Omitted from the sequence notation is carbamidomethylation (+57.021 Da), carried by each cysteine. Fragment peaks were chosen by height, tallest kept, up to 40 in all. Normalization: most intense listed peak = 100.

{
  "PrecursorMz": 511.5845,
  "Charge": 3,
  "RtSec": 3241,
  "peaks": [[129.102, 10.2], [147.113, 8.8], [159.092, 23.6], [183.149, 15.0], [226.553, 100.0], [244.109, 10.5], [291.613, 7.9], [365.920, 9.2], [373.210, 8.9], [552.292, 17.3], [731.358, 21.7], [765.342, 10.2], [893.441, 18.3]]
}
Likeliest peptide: AGWDPIKDYNPEK
Estimated probability: 99%
Formula: C70H101N17O22 | Cleavages seen: 6 of 12 | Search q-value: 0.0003 | Protein match: Polyamine aminopropyltransferase (speE, H9UE58) | Location: 247-259 | Taxon: Fervidobacterium pennivorans | Observed mass: 1531.732 Da | Residues whose order the peaks leave open: G2-D4, P5-I6, D8-N10, P11-E12
Peak labels:
147.11,y1
373.21,y3
765.34,y6
893.44,y7
552.29,y9^2
731.36,y12^2
129.10,y1-H2O
244.11,internal GW
159.09,imm W

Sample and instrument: Sample origin: Fervidobacterium pennivorans DSM 9078. Conditions of this sample: strain: DSM 9078; genome: CP003260. Digestion of the proteins employed trypsin. The spectra were recorded on Orbitrap Exploris 480.